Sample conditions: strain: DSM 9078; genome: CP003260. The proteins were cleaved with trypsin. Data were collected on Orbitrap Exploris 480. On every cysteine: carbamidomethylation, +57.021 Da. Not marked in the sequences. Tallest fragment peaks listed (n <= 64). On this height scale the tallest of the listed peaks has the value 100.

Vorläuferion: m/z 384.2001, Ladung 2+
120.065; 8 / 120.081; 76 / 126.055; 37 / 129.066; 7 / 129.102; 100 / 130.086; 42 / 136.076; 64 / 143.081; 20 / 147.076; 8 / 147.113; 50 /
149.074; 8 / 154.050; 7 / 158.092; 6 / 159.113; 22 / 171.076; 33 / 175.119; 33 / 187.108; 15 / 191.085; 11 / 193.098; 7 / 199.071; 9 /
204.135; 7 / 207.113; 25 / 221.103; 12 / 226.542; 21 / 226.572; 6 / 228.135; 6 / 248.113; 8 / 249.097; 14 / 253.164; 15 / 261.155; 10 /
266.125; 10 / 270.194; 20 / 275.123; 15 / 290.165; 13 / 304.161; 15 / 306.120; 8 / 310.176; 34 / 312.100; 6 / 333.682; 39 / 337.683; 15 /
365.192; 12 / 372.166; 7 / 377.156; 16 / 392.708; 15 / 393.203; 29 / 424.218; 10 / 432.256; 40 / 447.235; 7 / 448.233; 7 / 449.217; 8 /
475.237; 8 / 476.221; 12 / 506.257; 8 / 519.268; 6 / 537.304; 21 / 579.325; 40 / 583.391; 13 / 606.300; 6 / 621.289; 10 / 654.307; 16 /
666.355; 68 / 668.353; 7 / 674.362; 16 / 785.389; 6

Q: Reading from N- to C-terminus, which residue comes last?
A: Lysine, written K.

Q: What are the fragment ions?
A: 147.113 is y1, 204.135 is y2, 261.155 is y3, 424.218 is y4, 654.307 is y6, 621.289 is b6, 129.102 is y1-H2O, 130.086 is y1-NH3, 187.108 is y2-NH3, 136.076 is imm Y

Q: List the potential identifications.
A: {"ITEYGGK": "confident, 98%"}

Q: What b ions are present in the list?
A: b6.

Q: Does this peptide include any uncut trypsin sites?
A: No missed sites.

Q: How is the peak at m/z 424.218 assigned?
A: The peak at m/z 424.218 belongs to y4, i.e. the last 4 residues (YGGK), charge 1+.

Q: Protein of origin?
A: Phytoene dehydrogenase-like oxidoreductase (Ferpe_1066, H9UCD0), residues 243 to 249.